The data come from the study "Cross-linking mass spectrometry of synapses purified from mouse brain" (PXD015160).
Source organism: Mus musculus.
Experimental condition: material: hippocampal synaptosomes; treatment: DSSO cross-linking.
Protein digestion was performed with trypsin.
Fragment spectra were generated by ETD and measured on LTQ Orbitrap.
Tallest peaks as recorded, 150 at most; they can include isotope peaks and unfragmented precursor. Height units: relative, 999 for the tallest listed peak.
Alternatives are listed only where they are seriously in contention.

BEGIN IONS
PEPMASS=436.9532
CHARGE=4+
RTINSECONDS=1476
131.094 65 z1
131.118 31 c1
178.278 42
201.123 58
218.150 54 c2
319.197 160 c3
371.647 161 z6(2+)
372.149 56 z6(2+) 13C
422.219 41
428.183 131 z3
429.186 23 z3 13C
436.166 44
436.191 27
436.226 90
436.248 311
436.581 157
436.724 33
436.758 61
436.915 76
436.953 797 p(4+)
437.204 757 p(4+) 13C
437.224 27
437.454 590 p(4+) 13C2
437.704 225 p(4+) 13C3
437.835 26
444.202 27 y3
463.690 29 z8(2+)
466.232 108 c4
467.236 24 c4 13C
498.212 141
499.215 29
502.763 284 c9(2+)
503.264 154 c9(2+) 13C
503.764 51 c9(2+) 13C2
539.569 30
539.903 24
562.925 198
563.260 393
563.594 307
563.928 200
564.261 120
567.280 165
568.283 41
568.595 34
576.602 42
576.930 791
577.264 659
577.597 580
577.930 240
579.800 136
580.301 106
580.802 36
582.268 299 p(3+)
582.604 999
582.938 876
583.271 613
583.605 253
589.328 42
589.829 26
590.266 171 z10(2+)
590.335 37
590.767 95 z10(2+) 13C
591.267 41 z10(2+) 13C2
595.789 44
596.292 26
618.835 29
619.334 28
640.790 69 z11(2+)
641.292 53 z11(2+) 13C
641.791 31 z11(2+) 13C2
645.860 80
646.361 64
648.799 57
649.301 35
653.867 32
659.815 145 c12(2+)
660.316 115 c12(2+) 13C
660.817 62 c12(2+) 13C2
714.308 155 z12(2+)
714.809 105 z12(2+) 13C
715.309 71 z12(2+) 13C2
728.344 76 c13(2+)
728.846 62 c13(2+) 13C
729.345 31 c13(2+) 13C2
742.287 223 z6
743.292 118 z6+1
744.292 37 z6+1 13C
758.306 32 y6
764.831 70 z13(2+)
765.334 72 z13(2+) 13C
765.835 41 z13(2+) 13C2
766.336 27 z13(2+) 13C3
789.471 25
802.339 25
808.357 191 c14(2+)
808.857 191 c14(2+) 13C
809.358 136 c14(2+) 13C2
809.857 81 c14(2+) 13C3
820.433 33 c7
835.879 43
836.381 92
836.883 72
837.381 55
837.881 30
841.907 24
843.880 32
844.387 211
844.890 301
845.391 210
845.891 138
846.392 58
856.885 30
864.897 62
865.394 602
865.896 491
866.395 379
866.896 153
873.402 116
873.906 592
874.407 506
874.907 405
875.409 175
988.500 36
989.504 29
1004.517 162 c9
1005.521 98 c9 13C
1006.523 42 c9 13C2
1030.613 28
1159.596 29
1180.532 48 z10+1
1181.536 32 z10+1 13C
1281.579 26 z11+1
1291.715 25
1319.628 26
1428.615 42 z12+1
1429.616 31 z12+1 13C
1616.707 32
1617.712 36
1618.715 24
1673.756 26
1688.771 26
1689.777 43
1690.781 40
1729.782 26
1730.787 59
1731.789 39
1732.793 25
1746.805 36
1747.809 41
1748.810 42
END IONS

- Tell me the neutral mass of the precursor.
  Neutral mass: 1743.784 Da; formula: (m/z − 1.00728) × 4.

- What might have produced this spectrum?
  - LSTM[Oxidation]TRPSPGPC[Carbamidomethyl]HC[Carbamidomethyl]K [high]

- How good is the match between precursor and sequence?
  The error is -1.0 ppm, given a calculated m/z of 436.9536.